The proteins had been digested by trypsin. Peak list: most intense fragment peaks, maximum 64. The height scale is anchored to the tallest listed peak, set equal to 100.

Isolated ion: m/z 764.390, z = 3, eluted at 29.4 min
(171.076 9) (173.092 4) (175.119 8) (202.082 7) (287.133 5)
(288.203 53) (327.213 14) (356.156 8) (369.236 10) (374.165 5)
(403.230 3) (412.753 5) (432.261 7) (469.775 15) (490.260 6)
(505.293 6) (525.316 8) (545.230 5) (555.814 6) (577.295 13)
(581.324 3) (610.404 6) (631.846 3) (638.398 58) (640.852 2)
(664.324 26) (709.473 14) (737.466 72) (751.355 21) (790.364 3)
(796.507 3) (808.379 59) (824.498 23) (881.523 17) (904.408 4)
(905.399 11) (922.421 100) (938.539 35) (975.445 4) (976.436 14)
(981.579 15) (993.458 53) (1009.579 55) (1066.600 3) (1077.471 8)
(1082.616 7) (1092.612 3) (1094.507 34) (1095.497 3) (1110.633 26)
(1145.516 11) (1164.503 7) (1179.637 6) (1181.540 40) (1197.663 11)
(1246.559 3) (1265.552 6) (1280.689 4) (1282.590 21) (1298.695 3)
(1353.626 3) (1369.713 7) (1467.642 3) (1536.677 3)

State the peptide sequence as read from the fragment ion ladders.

A neutral mass of 2290.148 Da follows from the precursor at m/z 764.390 with charge 3+.

Reading from the C-terminal end, the y series starts at water plus a proton (19.018):
y1 175.119: +156.101 = R
y2 288.203: +113.084 = L/I
y3 403.230: +115.027 = D
y4 490.260: +87.030 = S
y5 577.295: +87.035 = S
y6 664.324: +87.029 = S
y7 751.355: +87.031 = S
y8 808.379: +57.024 = G
y9 922.421: +114.042 = N
y10 993.458: +71.037 = A
y11 1094.507: +101.049 = T
y12 1181.540: +87.033 = S
y13 1282.590: +101.050 = T
y14 1353.626: +71.036 = A
Whole peptide (MH+) minus the last y ion: 937.53 = a gap, left open

b ladder (N-terminus first), start = proton (1.007):
b 327.213: +326.206 = a gap, left open
b 525.316: +198.103 = a gap, perhaps P + T
b 638.398: +113.082 = L/I
b 737.466: +99.068 = V
b 824.498: +87.032 = S
b 881.523: +57.025 = G
b 938.539: +57.016 = G
b 1009.579: +71.040 = A
b 1110.633: +101.054 = T
b 1197.663: +87.030 = S
b 1298.695: +101.032 = T

Reading, N- to C-terminus: (326.206 Da)(198.103 Da)LVSGGATSTANGSSSSDLR (unresolved stretches are given as masses). Read L as L or I.

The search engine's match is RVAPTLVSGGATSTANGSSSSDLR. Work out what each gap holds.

RVA accounts for the 326.206 gap (calc. 326.207).
PT accounts for the 198.103 gap (calc. 198.100).
Peptide mass: 2290.151 Da (calculated).

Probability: 99%
Fragment annotation: int. AT 173.09, y1 175.12, int. SGG 202.08, int. TAN 287.13, y2 288.20, b3 327.21, b7++ 369.24, int. STAN 374.17, y3 403.23, b8++ 412.75, b9-H2O++ 432.26, b10++ 469.78, y4 490.26, b11++ 505.29, b5 525.32, b12++ 555.81, y5 577.30, a6 610.40, b6 638.40, b14-H2O++ 640.85, y6 664.32, a7 709.47, b7 737.47, y7 751.36, y8-H2O 790.36, a8 796.51, y8 808.38, b8 824.50, b9 881.52, y9-H2O 904.41, y9-NH3 905.40, y9 922.42, b10 938.54, y10-H2O 975.45, y10-NH3 976.44, a11 981.58, y10 993.46, b11 1009.58, y11-NH3 1077.47, b12-H2O 1092.61, y11 1094.51, b12 1110.63, y12-NH3 1164.50, b13-H2O 1179.64, y12 1181.54, b13 1197.66, y13-NH3 1265.55, b14-H2O 1280.69, y13 1282.59, b14 1298.70, y14 1353.63, y17-H2O 1536.68